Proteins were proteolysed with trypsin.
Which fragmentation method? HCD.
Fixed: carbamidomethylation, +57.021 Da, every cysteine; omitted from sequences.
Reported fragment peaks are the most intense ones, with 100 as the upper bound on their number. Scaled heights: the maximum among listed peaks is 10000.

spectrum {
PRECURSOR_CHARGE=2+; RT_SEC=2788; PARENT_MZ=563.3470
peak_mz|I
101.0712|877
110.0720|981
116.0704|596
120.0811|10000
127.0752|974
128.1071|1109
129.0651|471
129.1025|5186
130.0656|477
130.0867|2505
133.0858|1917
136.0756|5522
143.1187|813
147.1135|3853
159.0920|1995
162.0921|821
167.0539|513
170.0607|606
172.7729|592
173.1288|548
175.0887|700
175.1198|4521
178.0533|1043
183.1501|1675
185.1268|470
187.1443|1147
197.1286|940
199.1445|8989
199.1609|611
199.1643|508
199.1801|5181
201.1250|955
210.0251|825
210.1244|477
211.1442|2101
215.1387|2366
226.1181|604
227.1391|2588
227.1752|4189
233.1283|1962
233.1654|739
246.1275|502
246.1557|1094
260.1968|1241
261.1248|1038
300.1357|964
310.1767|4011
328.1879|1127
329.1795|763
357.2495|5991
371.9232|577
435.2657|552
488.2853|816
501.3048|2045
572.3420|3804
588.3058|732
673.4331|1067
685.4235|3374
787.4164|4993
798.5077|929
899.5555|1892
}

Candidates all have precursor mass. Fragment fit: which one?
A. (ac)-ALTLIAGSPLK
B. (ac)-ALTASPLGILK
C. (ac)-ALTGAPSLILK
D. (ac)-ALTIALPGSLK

It is A, (ac)-ALTLIAGSPLK.

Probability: 0.99
Labelled peaks:
199.1445 → a2
357.2495 → y3
129.1025 → y1-H2O
310.1767 → b3-H2O
147.1135 → y1
572.3420 → y6
685.4235 → y7
227.1391 → b2
130.0867 → y1-NH3
501.3048 → y5
899.5555 → y9
260.1968 → y2
328.1879 → b3
798.5077 → y8
329.1795 → int IAGS